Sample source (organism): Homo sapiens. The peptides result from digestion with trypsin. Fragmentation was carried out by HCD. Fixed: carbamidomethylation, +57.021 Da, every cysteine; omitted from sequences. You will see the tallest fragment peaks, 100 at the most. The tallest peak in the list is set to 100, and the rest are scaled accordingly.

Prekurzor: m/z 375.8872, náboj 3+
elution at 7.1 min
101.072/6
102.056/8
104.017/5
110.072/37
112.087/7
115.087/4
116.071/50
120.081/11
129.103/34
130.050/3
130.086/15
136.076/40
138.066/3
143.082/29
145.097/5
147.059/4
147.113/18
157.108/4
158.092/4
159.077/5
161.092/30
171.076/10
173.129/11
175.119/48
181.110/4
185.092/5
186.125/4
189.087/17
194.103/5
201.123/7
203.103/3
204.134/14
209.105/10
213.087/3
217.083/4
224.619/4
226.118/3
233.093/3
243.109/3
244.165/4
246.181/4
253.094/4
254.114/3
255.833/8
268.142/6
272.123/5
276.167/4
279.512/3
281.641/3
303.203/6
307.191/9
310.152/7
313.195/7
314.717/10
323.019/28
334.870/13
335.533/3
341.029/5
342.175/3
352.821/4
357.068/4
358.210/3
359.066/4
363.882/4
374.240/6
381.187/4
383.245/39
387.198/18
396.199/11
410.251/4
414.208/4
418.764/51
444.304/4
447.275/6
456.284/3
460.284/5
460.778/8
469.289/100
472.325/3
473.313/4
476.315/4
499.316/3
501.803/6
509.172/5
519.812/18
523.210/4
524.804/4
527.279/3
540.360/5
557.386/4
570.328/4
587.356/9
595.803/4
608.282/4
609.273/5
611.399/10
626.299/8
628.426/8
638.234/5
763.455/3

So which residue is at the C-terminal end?
Arginine, written R.

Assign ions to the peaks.
175.119 [y1], 444.304 [y3], 557.386 [y4], 628.426 [y5], 314.717 [y5^2+], 383.245 [y6^2+], 418.764 [y7^2+], 279.512 [y7^3+], 469.289 [y8^2+], 313.195 [y8^3+], 519.812 [y9^2+], 189.087 [b2], 157.108 [y1-H2O], 158.092 [y1-NH3], 540.360 [y4-NH3], 611.399 [y5-NH3], 410.251 [y7-NH3^2+], 460.284 [y8-H2O^2+], 460.778 [y8-NH3^2+], 171.076 [b2-H2O], 272.123 [b3-H2O], 161.092 [a2], 181.110 [int(AH-CO)], 185.092 [int(TT-H2O)], 203.103 [int(TT)], 209.105 [int(AH)], 310.152 [int(TAH)], 381.187 [int(TAHA)], 110.072 [immonium H], 112.087 [immonium R-NH3]

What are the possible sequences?
STTAHAILRR, confident, 99%